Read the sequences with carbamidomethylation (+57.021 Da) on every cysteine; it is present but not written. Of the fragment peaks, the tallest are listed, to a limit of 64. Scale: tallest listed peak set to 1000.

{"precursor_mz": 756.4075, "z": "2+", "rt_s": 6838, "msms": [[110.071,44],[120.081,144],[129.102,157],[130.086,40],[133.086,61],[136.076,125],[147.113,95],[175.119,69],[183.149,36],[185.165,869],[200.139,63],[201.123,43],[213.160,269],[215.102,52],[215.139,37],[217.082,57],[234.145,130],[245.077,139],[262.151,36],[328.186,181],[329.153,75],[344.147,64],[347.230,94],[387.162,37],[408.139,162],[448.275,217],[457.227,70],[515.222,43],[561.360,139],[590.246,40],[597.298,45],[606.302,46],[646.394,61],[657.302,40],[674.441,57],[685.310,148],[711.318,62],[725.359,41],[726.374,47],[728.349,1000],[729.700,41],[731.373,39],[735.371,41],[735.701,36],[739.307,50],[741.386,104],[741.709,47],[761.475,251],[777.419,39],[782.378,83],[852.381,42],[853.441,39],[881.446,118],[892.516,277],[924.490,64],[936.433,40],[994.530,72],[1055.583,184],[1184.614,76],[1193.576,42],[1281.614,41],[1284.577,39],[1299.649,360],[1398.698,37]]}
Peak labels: {"147.113": "y1+ +K", "234.145": "y2+ +S", "347.230": "y3+ +L", "448.275": "y4+ +T", "561.360": "y5+ +L", "674.441": "y6+ +L", "761.475": "y7+ +S", "892.516": "y8+ +M", "1055.583": "y9+ +Y", "1184.614": "y10+ +E", "1299.649": "y11+ +D", "213.160": "b2+ +LV", "328.186": "b3+ +D", "457.227": "b4+ +E", "129.102": "y1-H2O+", "130.086": "y1-NH3+", "185.165": "a2+", "201.123": "int SL", "215.102": "int VD", "215.139": "int LT", "217.082": "int DE-CO", "245.077": "int DE", "344.147": "int VDE", "408.139": "int DEY", "136.076": "immonium Y"}
Proposed sequence: LVDEYMSLLTLSK - 0.99
Modified residues: none
Precursor mass error: +3.4 ppm
Explained intensity: 57%
Backbone bonds with an ion: 11 of 12
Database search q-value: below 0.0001
Neutral mass: 1510.800 Da
Residues the ladder does not order: L1-V2

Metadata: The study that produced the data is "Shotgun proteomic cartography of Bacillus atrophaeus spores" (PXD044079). Material from Bacillus atrophaeus ATCC 9372 was analysed. Experimental condition: strain: ATCC 9372; material: spores; extract: SDS-PAGE single band, trypsin digest. enzyme=trypsin. MS/MS acquired on Q Exactive HF.